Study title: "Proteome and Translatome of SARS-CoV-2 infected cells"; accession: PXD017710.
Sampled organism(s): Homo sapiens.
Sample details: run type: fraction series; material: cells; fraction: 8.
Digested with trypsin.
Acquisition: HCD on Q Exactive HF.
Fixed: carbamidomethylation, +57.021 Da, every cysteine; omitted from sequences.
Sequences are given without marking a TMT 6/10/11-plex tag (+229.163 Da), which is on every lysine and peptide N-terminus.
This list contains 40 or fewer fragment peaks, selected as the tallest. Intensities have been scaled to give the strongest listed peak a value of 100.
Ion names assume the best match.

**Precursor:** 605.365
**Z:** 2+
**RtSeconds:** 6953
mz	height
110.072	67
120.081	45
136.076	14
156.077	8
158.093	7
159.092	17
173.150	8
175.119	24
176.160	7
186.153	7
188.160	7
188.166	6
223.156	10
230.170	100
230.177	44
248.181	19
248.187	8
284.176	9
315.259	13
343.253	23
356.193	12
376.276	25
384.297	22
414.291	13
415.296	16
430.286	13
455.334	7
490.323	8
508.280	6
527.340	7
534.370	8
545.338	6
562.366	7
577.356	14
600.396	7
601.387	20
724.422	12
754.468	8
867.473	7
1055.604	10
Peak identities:
175.119  y1 +R
867.473  y7
343.253  b1 +I
490.323  b2 +F
577.356  b3 +S
724.422  b4 +F
158.093  y1-NH3
356.193  y3-NH3
315.259  a1
120.081  Imm-F
230.170  intact tag
Possible sequences:
- IFSFLPTR (prob. 98%)
Modified residues: only the fixed ones | Chemical formula: C56[13C]4H93N12[15N]O13 | Calculated mass: 1208.7120 Da | Intensity explained: 39% | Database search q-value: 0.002 | Source protein: F-box only protein 46 (FBXO46, Q6PJ61) | Protein positions: 484-491 | Measured neutral mass: 1208.715 Da | Order not fixed by the main ion series: L5-T7